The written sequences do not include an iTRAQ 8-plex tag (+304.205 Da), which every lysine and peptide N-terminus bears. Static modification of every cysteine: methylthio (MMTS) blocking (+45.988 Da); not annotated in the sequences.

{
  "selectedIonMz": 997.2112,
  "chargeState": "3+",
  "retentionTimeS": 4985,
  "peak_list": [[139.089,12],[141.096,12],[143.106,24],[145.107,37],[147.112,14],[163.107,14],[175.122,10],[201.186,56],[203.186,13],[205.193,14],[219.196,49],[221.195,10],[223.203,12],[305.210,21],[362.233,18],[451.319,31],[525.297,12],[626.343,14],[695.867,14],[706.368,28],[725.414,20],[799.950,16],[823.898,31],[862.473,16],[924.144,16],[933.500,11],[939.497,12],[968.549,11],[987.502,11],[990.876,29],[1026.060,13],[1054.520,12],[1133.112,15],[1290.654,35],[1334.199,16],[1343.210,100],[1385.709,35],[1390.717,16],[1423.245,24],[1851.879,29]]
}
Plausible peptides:
1. GYTVHATIQDLKDEEETK, probability 0.99
PTMs: only the fixed ones
Calculated monoisotopic mass: 2988.6172 Da
Mass error: -1.8 ppm
Explained intensity: 27%
Cleavages seen: 10 of 17
Source protein: NAD-dependent epimerase/dehydratase domain-containing protein (LLUT_LOCUS36032, A0AAV1YLN9)
Neutral mass: 2988.612 Da
Peaks accounted for: 305.210 (intact tag) | 362.233 (b1) | 451.319 (y1) | 525.297 (b2) | 626.343 (b3) | 695.867 (b10 2+) | 725.414 (b4) | 862.473 (b5) | 933.500 (b6) | 939.497 (y5) | 968.549 (b12 2+) | 1026.060 (b13 2+) | 1054.520 (y6) | 1133.112 (y14 2+) | 1390.717 (b10)

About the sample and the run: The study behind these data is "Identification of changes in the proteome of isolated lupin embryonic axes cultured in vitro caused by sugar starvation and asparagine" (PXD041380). The study covers Lupinus albus and Lupinus mutabilis. Experimental condition: material: embryonic axes; time: 96 h in vitro culture; medium: Heller medium. Proteolysis was carried out with trypsin. Measurements were performed with Q Exactive as the instrument.